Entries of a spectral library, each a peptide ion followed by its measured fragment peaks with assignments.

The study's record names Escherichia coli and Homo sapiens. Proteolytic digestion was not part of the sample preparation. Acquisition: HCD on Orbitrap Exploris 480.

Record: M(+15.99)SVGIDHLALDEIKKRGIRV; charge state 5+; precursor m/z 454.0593
110.071, int 25 "H immonium"
120.081, int 74
129.102, int 58
136.076, int 14
141.102, int 35
143.118, int 26
157.134, int 13
159.092, int 15
159.113, int 34
169.097, int 39
254.156, int 20
323.894, int 23 "y(8)+++"
360.905, int 20
412.757, int 15
428.796, int 29 "y(7)++"
441.260, int 23 "prec-CH4SO^5"
441.452, int 21
441.662, int 15
466.625, int 14 "y(12)+++"
484.040, int 82
484.290, int 83
485.341, int 17 "y(8)++"
504.319, int 21 "y(13)+++"
549.861, int 24 "y(9)++"
550.002, int 17 "y(14)+++"
550.352, int 28
551.300, int 16
566.338, int 22
566.503, int 18
588.356, int 36 "y(15)+++"
607.377, int 51 "y(10)++"
607.870, int 34
608.361, int 15
612.360, int 15
639.382, int 16
645.050, int 100 "y(17)+++"
648.383, int 13
663.913, int 26 "y(11)++"
699.434, int 40 "y(12)++"
755.974, int 23 "y(13)++"
Conf.: 99%

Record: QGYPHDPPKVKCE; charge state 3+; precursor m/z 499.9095
110.071, int 26 "H immonium"
116.071, int 19
129.102, int 93
136.076, int 42 "Y immonium"
143.082, int 14
148.061, int 11 "y(1)"
161.092, int 19
171.077, int 13
189.087, int 13
217.119, int 17
226.155, int 14 "int. PK"
233.129, int 11
235.119, int 26 "int. PH"
246.004, int 11
253.094, int 16 "int. HD"
272.124, int 12
283.130, int 12 "b(5)-H2O++"
340.643, int 28 "b(6)-H2O++"
350.146, int 39 "int. PHD"
352.195, int 17 "y(6)++"
379.166, int 11 "y(3)"
400.721, int 100 "y(7)++"
483.695, int 14
488.320, int 13
494.238, int 13 "prec-NH3+++"
526.765, int 11 "y(9)++"
528.332, int 21
563.853, int 11
575.291, int 14 "y(10)++"
603.636, int 10
604.812, int 27
606.328, int 12 "y(5)"
620.394, int 19
680.276, int 22 "b(6)-H2O"
681.264, int 65 "b(6)-NH3"
684.444, int 17
703.382, int 39 "y(6)"
800.433, int 68 "y(7)"
830.509, int 10
948.505, int 11
Conf.: 99%

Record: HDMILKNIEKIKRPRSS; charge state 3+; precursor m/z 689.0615
110.071, int 93 "H immonium"
129.102, int 18
181.109, int 10
235.083, int 4 "b(2)-H2O"
253.093, int 80 "b(2)"
327.166, int 10
366.124, int 14 "b(3)-H2O"
384.134, int 19 "b(3)"
446.236, int 5 "y(4)"
469.222, int 6 "a(4)"
486.309, int 12 "y(8)++"
497.217, int 17 "b(4)"
605.033, int 7 "y(15)+++"
610.302, int 8 "b(5)"
643.375, int 12 "y(16)+++"
654.383, int 4
660.050, int 10
662.718, int 4
663.061, int 5
663.387, int 4
664.393, int 17 "y(11)++"
668.392, int 5
672.367, int 4
675.383, int 6
677.387, int 5
683.060, int 25 "prec-H2O+++"
683.391, int 47 "prec-NH3+++"
728.443, int 29 "y(12)++"
776.478, int 5 "y(13)-NH3++"
784.983, int 53 "y(13)++"
841.526, int 35 "y(14)++"
898.533, int 10 "y(15)-NH3++"
907.047, int 100 "y(15)++"
909.033, int 4
955.559, int 6 "y(16)-H2O++"
956.049, int 14 "y(16)-NH3++"
964.559, int 91 "y(16)++"
969.563, int 4
970.054, int 6
1094.566, int 5 "b(9)"
Conf.: 99%

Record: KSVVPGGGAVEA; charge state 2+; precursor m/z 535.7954
110.071, int 5
120.081, int 5
129.102, int 17
155.082, int 5 "int. PG"
183.149, int 8
201.087, int 85 "y(2)-H2O"
201.121, int 5
219.098, int 11 "y(2)"
229.118, int 11 "int. VE"
269.125, int 4 "int. PGGG"
299.062, int 4
312.167, int 4
315.205, int 5 "b(3)"
340.162, int 20 "int. PGGGA"
341.698, int 3 "b(8)++"
355.983, int 3
377.216, int 4 "b(9)++"
386.277, int 8 "a(4)"
396.261, int 9 "b(4)-H2O"
411.235, int 10
414.271, int 34 "b(4)"
439.230, int 25 "int. PGGGAV"
440.225, int 4
499.809, int 3
513.318, int 3
538.299, int 3
540.279, int 4
568.270, int 16
625.359, int 3
639.307, int 3 "y(8)-H2O"
654.358, int 4
657.320, int 29 "y(8)"
682.389, int 25 "b(8)"
725.432, int 8 "a(9)"
735.417, int 6 "b(9)-H2O"
753.426, int 100 "b(9)"
824.499, int 11 "a(10)"
834.483, int 4 "b(10)-H2O"
852.494, int 61 "b(10)"
981.537, int 6 "b(11)"
Conf.: 99%